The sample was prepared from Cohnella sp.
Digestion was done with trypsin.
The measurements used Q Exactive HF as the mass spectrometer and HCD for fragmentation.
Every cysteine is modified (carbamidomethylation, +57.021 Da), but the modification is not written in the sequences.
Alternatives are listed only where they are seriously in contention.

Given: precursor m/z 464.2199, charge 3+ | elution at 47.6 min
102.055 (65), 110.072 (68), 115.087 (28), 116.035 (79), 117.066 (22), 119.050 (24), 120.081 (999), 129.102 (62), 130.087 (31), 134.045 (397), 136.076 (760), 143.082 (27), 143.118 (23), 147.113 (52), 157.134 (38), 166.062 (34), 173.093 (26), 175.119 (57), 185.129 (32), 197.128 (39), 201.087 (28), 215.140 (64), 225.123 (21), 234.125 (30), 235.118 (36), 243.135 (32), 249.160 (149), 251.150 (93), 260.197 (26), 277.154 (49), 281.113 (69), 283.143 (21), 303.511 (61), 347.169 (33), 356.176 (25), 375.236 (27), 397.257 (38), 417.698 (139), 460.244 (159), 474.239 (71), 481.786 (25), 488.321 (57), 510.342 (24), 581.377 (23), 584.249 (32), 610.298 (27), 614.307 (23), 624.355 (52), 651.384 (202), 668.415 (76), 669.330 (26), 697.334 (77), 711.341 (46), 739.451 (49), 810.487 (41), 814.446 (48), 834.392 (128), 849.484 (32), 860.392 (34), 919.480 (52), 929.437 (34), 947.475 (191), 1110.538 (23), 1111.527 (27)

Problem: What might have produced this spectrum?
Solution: IHPHEYGLYFD
Conf.: 0.99

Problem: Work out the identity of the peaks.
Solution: Imm-F 120.081, Imm-Y 136.076, y1 134.045, b8 947.475, LY-CO internal 249.160, b7^2+ 417.698, b7 834.392, b2 251.150, y1-H2O 116.035, PHEYGL internal 697.334, b8^2+ 474.239, y2 281.113, Imm-H 110.072, Imm-E 102.055, a8 919.480, LY internal 277.154, HP internal 235.118, b4^2+ 243.135, PHEYG internal 584.249, b5 614.307, b9 1110.538